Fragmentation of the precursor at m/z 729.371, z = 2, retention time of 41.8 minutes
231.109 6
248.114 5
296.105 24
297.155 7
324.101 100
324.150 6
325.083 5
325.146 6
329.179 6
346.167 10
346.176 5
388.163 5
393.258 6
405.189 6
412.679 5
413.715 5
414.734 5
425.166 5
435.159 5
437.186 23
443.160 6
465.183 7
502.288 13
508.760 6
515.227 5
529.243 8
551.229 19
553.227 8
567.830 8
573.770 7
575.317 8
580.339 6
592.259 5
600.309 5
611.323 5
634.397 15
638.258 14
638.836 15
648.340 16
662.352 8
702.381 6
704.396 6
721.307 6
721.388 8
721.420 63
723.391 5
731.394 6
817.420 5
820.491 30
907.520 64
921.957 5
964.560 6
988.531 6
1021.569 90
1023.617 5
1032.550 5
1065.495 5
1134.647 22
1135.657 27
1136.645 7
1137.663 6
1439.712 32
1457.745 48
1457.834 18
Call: YC(cam)INSVSLQFVK
Match probability: 0.90
Explained intensity: 66%
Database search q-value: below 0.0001
Protein: Peptide methionine sulfoxide reductase MsrB (msrB, B8GY23)
Ions assigned: b2 = 324.101; y9 = 1021.569; y8 = 907.520; y6 = 721.420; p = 1457.745; y7 = 820.491; y10 isotope = 1135.657; a2 = 296.105; b3 = 437.186; y10 = 1134.647; b4 = 551.229; y5 = 634.397; y11-H2O^2+ = 638.836; b5 = 638.258; y9-H2O^2+ = 502.288; y10^2+ = 567.830; y6-NH3 = 704.396; int. SLQ = 329.179; int. C(cam)IN = 388.163; b9 = 1065.495

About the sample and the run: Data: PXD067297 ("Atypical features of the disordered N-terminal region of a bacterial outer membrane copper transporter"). Taxon: Caulobacter vibrioides NA1000. Recorded for this sample: strain: NA1000; medium: PYE. The proteins had been digested by trypsin. Run on timsTOF Pro.